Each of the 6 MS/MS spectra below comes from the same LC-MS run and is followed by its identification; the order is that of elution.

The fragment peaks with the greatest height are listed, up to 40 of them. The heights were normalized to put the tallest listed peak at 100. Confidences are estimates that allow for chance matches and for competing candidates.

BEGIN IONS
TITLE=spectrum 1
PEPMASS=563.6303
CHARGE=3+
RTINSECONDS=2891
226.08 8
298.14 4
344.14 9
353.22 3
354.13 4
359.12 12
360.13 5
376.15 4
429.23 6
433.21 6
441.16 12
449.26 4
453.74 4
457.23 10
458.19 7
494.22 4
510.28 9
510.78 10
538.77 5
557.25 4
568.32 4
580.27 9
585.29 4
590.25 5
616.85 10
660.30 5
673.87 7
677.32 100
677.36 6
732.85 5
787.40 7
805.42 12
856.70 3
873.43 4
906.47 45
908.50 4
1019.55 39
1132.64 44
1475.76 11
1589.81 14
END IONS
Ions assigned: 433.21 [y(4)] | 580.27 [y(5) +F] | 677.32 [y(6) +P] | 805.42 [y(7) +K] | 906.47 [y(8) +T] | 453.74 [y(8)++] | 1019.55 [y(9) +I] | 510.28 [y(9)++] | 1132.64 [y(10) +I] | 673.87 [y(12)++ +DV] | 1475.76 [y(13) +E] | 1589.81 [y(14) +N] | 458.19 [b(4)] | 557.25 [b(5) +V] | 660.30 [y(6)-NH3] | 787.40 [y(7)-H2O] | 441.16 [b(4)-NH3] | 344.14 [internal-EDV] | 359.12 [internal-NED] | 457.23 [internal-EDVI] | 510.78 [y(9)++ M+1]
Peptide: VNEDVIITKPFGNDK (near certain, 99%)
Mass error: -5.3 ppm
Explained intensity: 80%
Order taken from the database: G12-K15

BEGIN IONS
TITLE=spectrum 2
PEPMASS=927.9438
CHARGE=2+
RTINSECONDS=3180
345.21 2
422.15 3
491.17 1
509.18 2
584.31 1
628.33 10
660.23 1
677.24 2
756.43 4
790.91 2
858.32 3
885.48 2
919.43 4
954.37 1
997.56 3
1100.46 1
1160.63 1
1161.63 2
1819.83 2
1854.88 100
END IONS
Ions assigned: 345.21 [y(3) +TPK] | 628.33 [y(6) +PGE] | 756.43 [y(7) +K] | 997.56 [y(9) +LQ] | 1160.63 [y(10) +Y] | 790.91 [y(13)++ +FSW] | 422.15 [b(3) +NC[+57.0215]F] | 509.18 [b(4) +S] | 858.32 [b(6) +WY] | 491.17 [b(4)-H2O] | 677.24 [b(5)-H2O] | 954.37 [b(7)-NH3] | 919.43 [precursor-NH3++] | 1854.88 [precursor] | 1161.63 [y(10) M+1]
Peptide: NC[+57.0215]FSWYLQKPGETPK (near certain, 99%)
Mass error: -2.2 ppm
Explained intensity: 95%
Order taken from the database: N1-C2, L7-Q8, P10-E12, T13-K15

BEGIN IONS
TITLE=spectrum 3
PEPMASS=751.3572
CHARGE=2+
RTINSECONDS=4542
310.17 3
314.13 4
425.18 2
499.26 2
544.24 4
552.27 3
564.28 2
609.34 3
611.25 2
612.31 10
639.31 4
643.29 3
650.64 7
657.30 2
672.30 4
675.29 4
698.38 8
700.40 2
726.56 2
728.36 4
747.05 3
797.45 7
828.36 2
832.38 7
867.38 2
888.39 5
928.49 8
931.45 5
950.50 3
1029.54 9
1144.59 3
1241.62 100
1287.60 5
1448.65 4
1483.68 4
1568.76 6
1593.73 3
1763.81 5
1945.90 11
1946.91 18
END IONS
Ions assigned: 310.17 [y(2) +YK] | 698.38 [y(5) +QIF] | 797.45 [y(6) +V] | 928.49 [y(7) +M] | 1029.54 [y(8) +T] | 1241.62 [y(10) +PD] | 564.28 [y(9)-NH3++] | 612.31 [y(10)-H2O++] | 314.13 [internal-PDT] | 544.24 [internal-PDTMV] | 672.30 [internal-PDTMVQ]
Peptide: MEPDTMVQIFYK (near certain, 99%)
Mass error: +0.4 ppm
Explained intensity: 56%
Order taken from the database: M1-E2, P3-D4, Q8-F10, Y11-K12

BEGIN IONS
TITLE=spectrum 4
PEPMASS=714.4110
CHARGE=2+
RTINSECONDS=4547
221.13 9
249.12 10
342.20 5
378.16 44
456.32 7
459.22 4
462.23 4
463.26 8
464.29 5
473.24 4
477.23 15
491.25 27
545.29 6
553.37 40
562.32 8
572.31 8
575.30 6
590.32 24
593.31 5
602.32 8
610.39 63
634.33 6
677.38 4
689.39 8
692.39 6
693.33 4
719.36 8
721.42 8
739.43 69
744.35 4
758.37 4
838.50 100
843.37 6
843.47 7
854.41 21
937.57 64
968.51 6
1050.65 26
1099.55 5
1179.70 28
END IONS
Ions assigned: 456.32 [y(4)] | 553.37 [y(5) +P] | 610.39 [y(6) +G] | 739.43 [y(7) +E] | 838.50 [y(8) +V] | 937.57 [y(9) +V] | 1050.65 [y(10) +L] | 1179.70 [y(11) +E] | 249.12 [b(2) +TF] | 378.16 [b(3) +E] | 491.25 [b(4) +L] | 590.32 [b(5) +V] | 689.39 [b(6) +V] | 721.42 [y(7)-H2O] | 473.24 [b(4)-H2O] | 572.31 [b(5)-H2O] | 221.13 [a(2)] | 463.26 [a(4)] | 562.32 [a(5)] | 342.20 [internal-ELV]
Peptide: TFELVVEGPPVIK (near certain, 99%)
Mass error: +0.2 ppm
Explained intensity: 81%
Order taken from the database: T1-F2, P10-K13

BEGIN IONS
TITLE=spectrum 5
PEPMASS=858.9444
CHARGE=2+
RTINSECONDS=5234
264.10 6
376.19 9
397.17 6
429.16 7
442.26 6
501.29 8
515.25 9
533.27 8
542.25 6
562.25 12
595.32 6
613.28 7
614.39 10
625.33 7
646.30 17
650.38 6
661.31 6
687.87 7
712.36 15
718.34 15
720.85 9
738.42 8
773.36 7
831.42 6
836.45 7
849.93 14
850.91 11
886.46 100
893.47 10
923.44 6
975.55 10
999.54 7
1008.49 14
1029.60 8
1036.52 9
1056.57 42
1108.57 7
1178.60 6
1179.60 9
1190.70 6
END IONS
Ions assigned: 886.46 [y(8)] | 999.54 [y(9) +L] | 1056.57 [y(10) +G] | 562.25 [b(5)] | 661.31 [b(6) +V] | 718.34 [b(7) +G] | 831.42 [b(8) +L] | 849.93 [precursor-H2O++] | 376.19 [internal-DLF]
Peptide: ADLFDVGLPVDASELR (very likely, 90%)
Mass error: +0.7 ppm
Explained intensity: 45%
Order taken from the database: A1-D5, P9-R16

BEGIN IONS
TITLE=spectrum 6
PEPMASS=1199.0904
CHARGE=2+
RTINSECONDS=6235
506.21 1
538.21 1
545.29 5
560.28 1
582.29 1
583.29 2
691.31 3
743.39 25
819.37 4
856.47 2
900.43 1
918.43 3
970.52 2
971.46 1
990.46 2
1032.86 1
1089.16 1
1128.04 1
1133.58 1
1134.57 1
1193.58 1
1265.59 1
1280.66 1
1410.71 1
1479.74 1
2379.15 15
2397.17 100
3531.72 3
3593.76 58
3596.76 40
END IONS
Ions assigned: 545.29 [y(5)] | 743.39 [y(7) +PT] | 856.47 [y(8) +I] | 970.52 [y(9) +N] | 1133.58 [y(10) +Y] | 1280.66 [y(11) +F] | 1479.74 [y(13) +AQ] | 691.31 [b(7)] | 819.37 [b(8) +Q] | 918.43 [b(9) +V] | 971.46 [b(10)-H2O] | 2397.17 [precursor]
Peptide: GSTC[+57.0215]VSVQVAQFYNIPTPTEAK (very likely, 90%)
Mass error: -0.8 ppm
Explained intensity: 52%
Order taken from the database: G1-V7, A10-Q11, P16-T17, P18-K22

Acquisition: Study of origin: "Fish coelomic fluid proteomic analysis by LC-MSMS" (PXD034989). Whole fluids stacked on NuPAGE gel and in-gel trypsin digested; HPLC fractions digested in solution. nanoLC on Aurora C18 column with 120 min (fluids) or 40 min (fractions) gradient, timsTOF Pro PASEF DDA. The peptides result from digestion with trypsin. The peptides were measured on timsTOF Pro.